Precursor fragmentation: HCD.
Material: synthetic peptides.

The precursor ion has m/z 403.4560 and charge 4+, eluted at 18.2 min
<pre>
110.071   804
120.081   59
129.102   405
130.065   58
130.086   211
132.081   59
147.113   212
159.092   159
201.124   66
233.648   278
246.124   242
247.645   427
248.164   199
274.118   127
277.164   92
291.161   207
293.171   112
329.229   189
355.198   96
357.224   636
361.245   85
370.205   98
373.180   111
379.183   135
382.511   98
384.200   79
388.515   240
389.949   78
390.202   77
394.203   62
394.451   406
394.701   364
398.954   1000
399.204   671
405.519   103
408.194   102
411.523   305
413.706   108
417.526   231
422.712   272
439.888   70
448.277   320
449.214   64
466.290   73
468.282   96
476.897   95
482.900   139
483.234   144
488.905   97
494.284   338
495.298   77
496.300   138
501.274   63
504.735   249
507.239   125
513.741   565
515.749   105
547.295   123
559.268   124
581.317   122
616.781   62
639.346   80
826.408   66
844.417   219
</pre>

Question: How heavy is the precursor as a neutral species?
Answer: M = (m/z − 1.00728) × 4 = 1609.795 Da.

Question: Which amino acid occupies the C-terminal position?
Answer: Lysine, i.e. K.

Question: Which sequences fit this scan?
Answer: RSLHSWGSDHSLTK
Match probability: 0.99

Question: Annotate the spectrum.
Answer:
ion	m/z
p-H2O++++	398.954
immonium H	110.071
p-NH3++++	399.204
b3	357.224
b9++	513.741
b4++	247.645
y1-H2O	129.102
b4	494.284
y4	448.277
y8++	422.712
b9-H2O++	504.735
int. SW-CO	246.124
b10+++	388.515
b11+++	417.526
y8	844.417
y1	147.113
y1-NH3	130.086
b5++	291.161
y2	248.164
a3	329.229
immonium W	159.092
int. SW	274.118
y9-NH3++	507.239
y10++	559.268
b5	581.317
y5++	293.171
y10+++	373.180
y8-H2O++	413.706
y9++	515.749
b13+++	488.905
y3	361.245
b6++	384.200
a4	466.290
int. SL	201.124
y8-H2O	826.408
y7++	394.203
b11-H2O++	616.781

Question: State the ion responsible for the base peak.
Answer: m/z 398.954, ion p-H2O++++, the whole peptide after loss of water.

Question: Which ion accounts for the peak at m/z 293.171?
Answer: mz=293.171; ion=y5++; description=the last 5 residues (HSLTK), charge 2+

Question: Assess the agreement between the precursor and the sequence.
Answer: The calculated m/z equals 403.4563; accordingly, the error equals -0.7 ppm.

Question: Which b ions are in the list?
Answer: b3, b4, b5, b6, b9, b10, b11 and b13.